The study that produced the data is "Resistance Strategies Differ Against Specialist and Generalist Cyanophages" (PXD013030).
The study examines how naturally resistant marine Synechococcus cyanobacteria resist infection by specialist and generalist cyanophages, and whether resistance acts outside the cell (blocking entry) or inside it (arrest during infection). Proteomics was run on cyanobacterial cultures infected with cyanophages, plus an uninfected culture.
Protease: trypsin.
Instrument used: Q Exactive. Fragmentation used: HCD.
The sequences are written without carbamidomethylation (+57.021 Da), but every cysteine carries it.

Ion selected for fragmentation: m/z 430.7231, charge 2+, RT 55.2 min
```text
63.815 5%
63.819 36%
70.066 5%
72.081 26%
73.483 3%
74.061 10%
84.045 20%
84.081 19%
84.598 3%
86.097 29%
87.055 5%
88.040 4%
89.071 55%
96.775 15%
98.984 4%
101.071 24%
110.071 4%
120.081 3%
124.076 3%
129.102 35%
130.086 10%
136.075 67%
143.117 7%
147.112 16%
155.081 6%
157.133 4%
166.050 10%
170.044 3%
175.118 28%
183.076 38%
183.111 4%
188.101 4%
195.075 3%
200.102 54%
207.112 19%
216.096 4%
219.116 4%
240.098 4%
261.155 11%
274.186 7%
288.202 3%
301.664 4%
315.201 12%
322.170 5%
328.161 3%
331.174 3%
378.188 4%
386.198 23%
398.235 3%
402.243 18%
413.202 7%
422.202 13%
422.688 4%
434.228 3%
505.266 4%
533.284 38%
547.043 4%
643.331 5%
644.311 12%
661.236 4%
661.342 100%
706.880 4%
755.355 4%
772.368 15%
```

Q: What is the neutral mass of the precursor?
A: 859.432 Da, which is the difference m/z − 1.00728 multiplied by 2.

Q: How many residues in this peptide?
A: It contains 7 residues.

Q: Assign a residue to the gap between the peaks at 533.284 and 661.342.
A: The two peaks differ by 128.058; this matches glutamine (Q), residue mass 128.059.

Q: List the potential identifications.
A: AQQMQVR
Assignment confidence: firm, 99%
Competing matches: nothing close

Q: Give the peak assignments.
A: 175.12: y1, 274.19: y2, 402.24: y3, 533.28: y4, 661.34: y5, 331.17: y5++, 200.10: b2, 328.16: b3, 644.31: y5-NH3, 772.37: y6-NH3, 183.08: b2-NH3, 72.08: imm. V, 84.05: imm. Q-NH3, 101.07: imm. Q

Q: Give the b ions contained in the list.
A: b2 and b3.

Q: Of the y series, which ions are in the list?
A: y1, y2, y3, y4 and y5.

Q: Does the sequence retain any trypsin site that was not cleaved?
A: None present.